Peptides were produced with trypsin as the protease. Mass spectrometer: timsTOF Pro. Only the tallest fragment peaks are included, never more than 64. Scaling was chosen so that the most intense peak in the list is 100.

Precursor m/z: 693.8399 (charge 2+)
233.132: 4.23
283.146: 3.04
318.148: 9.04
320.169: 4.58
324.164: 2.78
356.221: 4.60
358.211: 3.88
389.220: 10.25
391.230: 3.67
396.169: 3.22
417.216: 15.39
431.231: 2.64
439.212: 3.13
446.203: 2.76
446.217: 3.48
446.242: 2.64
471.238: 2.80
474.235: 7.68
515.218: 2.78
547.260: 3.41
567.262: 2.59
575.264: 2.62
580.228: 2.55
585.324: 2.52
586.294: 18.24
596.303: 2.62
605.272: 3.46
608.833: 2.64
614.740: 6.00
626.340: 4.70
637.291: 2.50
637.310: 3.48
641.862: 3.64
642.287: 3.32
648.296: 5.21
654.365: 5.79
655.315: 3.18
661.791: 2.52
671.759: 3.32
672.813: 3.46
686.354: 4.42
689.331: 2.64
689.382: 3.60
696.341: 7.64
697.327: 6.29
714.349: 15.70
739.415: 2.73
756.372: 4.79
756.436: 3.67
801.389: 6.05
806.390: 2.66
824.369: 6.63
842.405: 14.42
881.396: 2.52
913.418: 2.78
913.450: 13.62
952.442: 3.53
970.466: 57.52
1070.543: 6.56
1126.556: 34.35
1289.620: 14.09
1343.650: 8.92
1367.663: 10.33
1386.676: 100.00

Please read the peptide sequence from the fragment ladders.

A neutral mass of 1385.665 Da follows from the precursor at m/z 693.8399 with charge 2+.

The y series is read from the C-terminus and starts from water plus a proton (19.018):
y? 439.212: +420.194 = an open gap
y? 586.294: +147.082 = F
y? 714.349: +128.055 = Q
y? 842.405: +128.056 = Q
y? 913.450: +71.045 = A
y? 970.466: +57.016 = G
y? 1126.556: +156.090 = possibly R, or G + V (order not shown)
y? 1289.620: +163.064 = Y
End of the y ladder to MH+: 97.05 = P

The b series is read from the N-terminus and starts from a proton (1.007):
b? 318.148: +317.141 = an open gap
b? 417.216: +99.068 = V
b? 474.235: +57.019 = G
b? 801.389: +327.154 = an open gap

Across the two ladders, b 318.148 to the complement of y 1126.556: 57.02 = G

Sequence with mass gaps: PYGVGAQQF[420.194 Da].

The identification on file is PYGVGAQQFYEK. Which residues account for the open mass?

420.194 Da is YEK, whose residues add up to 420.201.
The whole peptide comes to 1385.662 Da, against 1385.665 measured.

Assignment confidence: 99%
Marked peaks:
prec 1386.68
y8 970.47
y10 1126.56
y4 586.29
y5 714.35
b4 417.22
y6 842.41
y11 1289.62
y7 913.45
a4 389.22
b3 318.15
b5 474.24
y5-H2O 696.34
y5-NH3 697.33
b8 801.39
a2 233.13
y8-H2O 952.44
b7-H2O 655.32
y3 439.21
a5 446.24
int. QQFY 567.26